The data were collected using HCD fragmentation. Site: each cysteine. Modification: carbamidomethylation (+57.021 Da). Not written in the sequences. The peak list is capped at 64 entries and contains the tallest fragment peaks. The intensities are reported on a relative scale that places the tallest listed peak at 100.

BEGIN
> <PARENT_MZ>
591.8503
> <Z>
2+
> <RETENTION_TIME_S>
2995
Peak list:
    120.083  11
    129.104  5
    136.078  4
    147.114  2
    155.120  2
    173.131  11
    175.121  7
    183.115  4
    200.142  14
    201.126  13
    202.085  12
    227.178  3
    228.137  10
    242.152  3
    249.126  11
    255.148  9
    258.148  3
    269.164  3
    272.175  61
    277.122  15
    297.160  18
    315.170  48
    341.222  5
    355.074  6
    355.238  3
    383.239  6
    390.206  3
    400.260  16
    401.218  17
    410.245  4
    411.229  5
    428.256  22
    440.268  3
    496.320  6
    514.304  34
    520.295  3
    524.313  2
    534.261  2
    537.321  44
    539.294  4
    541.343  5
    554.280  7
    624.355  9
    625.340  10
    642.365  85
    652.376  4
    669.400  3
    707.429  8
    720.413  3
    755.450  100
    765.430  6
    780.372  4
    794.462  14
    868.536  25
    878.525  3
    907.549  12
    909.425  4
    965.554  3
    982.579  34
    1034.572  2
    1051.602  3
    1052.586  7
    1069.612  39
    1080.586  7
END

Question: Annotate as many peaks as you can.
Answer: 175.121 [y1 +R], 272.175 [y2 +P], 401.218 [y3 +E], 514.304 [y4 +I], 642.365 [y5 +Q], 755.450 [y6 +L], 868.536 [y7 +L], 982.579 [y8 +N], 1069.612 [y9 +S], 201.126 [b2 +IS], 315.170 [b3 +N], 428.256 [b4 +L], 541.343 [b5 +L], 669.400 [b6 +Q], 255.148 [y2-NH3], 624.355 [y5-H2O], 625.340 [y5-NH3], 965.554 [y8-NH3], 1051.602 [y9-H2O], 1052.586 [y9-NH3], 183.115 [b2-H2O], 297.160 [b3-H2O], 410.245 [b4-H2O], 411.229 [b4-NH3], 524.313 [b5-NH3], 652.376 [b6-NH3], 173.131 [a2], 400.260 [a4], 200.142 [internal NL-CO], 202.085 [internal SN], 227.178 [internal LL], 228.137 [internal NL], 242.152 [internal LQ], 341.222 [internal NLL], 355.238 [internal LLQ]

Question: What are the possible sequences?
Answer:
1. ISNLLQIEPR - secure, 99%

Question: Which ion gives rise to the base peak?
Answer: That's y6 at m/z 755.450, in other words the last 6 residues (LQIEPR), charge 1+.

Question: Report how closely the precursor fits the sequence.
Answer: Calculation gives m/z 591.8457, hence an error of +7.8 ppm.